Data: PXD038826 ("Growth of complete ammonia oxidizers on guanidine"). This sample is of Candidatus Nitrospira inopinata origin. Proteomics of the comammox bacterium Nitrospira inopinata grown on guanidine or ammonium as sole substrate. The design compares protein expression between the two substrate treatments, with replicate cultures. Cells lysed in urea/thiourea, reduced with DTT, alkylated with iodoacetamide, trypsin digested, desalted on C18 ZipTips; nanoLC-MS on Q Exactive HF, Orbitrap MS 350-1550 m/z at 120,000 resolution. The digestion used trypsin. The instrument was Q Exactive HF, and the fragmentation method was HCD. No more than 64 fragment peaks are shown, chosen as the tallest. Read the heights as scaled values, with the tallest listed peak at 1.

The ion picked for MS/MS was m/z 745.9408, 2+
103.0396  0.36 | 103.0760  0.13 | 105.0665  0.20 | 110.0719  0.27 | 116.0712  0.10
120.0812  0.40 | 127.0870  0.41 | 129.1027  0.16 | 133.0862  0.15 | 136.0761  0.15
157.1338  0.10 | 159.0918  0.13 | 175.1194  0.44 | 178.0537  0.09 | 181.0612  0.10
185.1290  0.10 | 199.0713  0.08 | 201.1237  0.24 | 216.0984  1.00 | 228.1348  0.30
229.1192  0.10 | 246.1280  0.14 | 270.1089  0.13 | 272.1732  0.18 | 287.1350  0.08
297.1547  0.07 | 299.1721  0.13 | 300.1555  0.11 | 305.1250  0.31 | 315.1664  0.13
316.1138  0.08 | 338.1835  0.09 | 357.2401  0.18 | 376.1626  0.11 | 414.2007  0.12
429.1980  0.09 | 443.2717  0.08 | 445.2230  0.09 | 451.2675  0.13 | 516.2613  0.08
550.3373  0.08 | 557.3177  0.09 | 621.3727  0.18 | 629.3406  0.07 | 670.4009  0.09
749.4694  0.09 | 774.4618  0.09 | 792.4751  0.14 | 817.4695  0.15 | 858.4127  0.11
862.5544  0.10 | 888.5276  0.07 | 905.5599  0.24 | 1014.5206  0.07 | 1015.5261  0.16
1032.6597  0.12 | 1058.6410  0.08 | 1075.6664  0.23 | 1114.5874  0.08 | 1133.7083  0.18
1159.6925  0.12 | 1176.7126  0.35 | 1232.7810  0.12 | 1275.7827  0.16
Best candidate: SQVTGILK[+43.0058]AVLYR (90%)
Chemical formula: C67H115N19O19
Theoretical neutral mass: 1489.8617 Da
Mass error: +3.6 ppm
Share of listed intensity explained: 36%
Cleavages seen: 10 of 12
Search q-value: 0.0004
From protein: Toluene efflux pump periplasmic linker protein TtgA (ttgA, A0A0S4KRY5)
Species: Candidatus Nitrospira
Residues the ladder does not order: S1-Q2, G5-I6
Fragment assignments: 136.08 is imm(Y), 175.12 is y1, 199.07 is b2-NH3, 216.10 is b2, 297.15 is b3-H2O, 315.17 is b3, 338.18 is y2, 451.27 is y3, 550.34 is y4, 621.37 is y5, 792.48 is y6, 888.53 is y7-NH3, 905.56 is y7, 1058.64 is y9-NH3, 1075.67 is y9, 1159.69 is y10-NH3, 1176.71 is y10, 1275.78 is y11